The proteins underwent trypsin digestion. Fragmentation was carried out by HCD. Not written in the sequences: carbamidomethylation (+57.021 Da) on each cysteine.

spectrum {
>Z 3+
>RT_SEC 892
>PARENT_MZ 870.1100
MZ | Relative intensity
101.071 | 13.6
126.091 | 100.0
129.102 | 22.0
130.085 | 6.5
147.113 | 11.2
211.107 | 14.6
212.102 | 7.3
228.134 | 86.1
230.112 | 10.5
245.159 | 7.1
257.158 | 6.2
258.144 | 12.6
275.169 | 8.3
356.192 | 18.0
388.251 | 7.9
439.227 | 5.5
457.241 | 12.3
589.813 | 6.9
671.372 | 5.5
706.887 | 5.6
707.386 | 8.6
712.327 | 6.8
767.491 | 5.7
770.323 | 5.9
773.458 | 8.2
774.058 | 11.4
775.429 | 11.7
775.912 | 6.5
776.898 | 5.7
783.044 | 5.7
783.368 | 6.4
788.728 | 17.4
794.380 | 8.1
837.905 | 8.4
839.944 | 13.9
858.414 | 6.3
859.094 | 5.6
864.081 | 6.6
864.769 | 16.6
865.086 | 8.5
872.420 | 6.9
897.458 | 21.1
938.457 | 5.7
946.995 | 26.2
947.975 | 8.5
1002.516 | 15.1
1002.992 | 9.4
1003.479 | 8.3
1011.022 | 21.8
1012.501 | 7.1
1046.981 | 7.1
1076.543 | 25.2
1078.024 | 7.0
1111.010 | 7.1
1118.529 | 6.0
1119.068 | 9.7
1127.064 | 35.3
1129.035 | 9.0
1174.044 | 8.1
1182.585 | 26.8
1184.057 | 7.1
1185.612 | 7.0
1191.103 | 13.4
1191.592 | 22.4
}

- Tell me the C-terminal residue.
  Lysine, symbol K.

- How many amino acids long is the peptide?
  Its length is 22 residues.

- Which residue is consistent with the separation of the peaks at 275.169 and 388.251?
  With a residue mass of 113.084, leucine or isoleucine (L/I) matches the gap of 113.082.

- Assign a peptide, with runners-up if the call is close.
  {"[+42.0106]-GKQTMQVDEHARPQTTLEQLQK": "confident, 98%"}

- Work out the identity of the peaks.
  imm Q: 101.071
y1-H2O: 129.102
y1-NH3: 130.085
y1: 147.113
b2-NH3: 211.107
internal QT-H2O: 212.102
b2: 228.134
internal QT: 230.112
y2-H2O: 257.158
y2-NH3: 258.144
y2: 275.169
b3: 356.192
y3: 388.251
b4-H2O: 439.227
b4: 457.241
y11++: 671.372
y12++: 706.887
y12++ iso1: 707.386
b12++: 712.327
y13++: 775.429
y14++: 839.944
y15++: 897.458
y16++: 946.995
y17-NH3++: 1002.516
y17++: 1011.022
y18++: 1076.543
y19++: 1127.064
y20-NH3++: 1182.585
y20++: 1191.103